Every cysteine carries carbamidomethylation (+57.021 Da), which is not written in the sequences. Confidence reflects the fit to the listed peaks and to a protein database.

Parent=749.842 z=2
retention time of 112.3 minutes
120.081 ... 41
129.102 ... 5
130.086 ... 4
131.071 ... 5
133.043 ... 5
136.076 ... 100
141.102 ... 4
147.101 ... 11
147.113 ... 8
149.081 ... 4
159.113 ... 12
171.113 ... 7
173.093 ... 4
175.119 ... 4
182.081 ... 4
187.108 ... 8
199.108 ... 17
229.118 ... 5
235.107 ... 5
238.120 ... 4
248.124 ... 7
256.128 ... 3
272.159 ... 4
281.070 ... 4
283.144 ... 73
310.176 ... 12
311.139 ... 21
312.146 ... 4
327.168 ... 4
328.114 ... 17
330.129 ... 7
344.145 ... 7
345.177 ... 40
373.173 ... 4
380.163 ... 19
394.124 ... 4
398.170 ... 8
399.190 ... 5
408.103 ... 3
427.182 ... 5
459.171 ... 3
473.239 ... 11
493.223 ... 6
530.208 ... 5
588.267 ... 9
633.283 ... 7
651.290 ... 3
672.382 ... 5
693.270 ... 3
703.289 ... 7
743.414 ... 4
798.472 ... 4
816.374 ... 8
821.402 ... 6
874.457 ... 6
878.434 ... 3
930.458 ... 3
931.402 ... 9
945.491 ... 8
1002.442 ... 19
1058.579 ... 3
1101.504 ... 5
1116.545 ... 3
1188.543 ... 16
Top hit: YFSVADIDDYYK
Conf.: 99%
Modifications: none
Formula: C71H95N13O23
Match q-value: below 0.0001
Order taken from the database: Y1-F2
Fragment matches:
120.081 ... 41 "immonium F"
129.102 ... 5 "y1-H2O"
130.086 ... 4 "y1-NH3"
131.071 ... 5 "none"
133.043 ... 5 "none"
136.076 ... 100 "immonium Y"
141.102 ... 4 "none"
147.101 ... 11 "none"
147.113 ... 8 "y1"
149.081 ... 4 "none"
159.113 ... 12 "int SV-CO"
171.113 ... 7 "int VA"
173.093 ... 4 "none"
175.119 ... 4 "none"
182.081 ... 4 "none"
187.108 ... 8 "int SV"
199.108 ... 17 "none"
229.118 ... 5 "int DI"
235.107 ... 5 "int FS"
238.120 ... 4 "none"
248.124 ... 7 "none"
256.128 ... 3 "none"
272.159 ... 4 "none"
281.070 ... 4 "none"
283.144 ... 73 "a2"
310.176 ... 12 "y2"
311.139 ... 21 "b2"
312.146 ... 4 "none"
327.168 ... 4 "none"
328.114 ... 17 "none"
330.129 ... 7 "none"
344.145 ... 7 "int DID"
345.177 ... 40 "none"
373.173 ... 4 "int SVAD"
380.163 ... 19 "b3-H2O"
394.124 ... 4 "int DDY"
398.170 ... 8 "b3"
399.190 ... 5 "none"
408.103 ... 3 "none"
427.182 ... 5 "none"
459.171 ... 3 "int DIDD"
473.239 ... 11 "y3"
493.223 ... 6 "none"
530.208 ... 5 "none"
588.267 ... 9 "y4"
633.283 ... 7 "none"
651.290 ... 3 "none"
672.382 ... 5 "none"
693.270 ... 3 "none"
703.289 ... 7 "y5"
743.414 ... 4 "none"
798.472 ... 4 "none"
816.374 ... 8 "y6"
821.402 ... 6 "none"
874.457 ... 6 "none"
878.434 ... 3 "none"
930.458 ... 3 "none"
931.402 ... 9 "y7"
945.491 ... 8 "none"
1002.442 ... 19 "y8"
1058.579 ... 3 "none"
1101.504 ... 5 "y9"
1116.545 ... 3 "none"
1188.543 ... 16 "y10"

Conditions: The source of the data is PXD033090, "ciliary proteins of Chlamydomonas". In terms of species, the sample is from Chlamydomonas reinhardtii. Conditions of this sample: strain: 21gr (CC-1690, mt+); genotype: wild type; material: cilia. Digestion was done with trypsin. Acquisition: HCD on Q Exactive HF.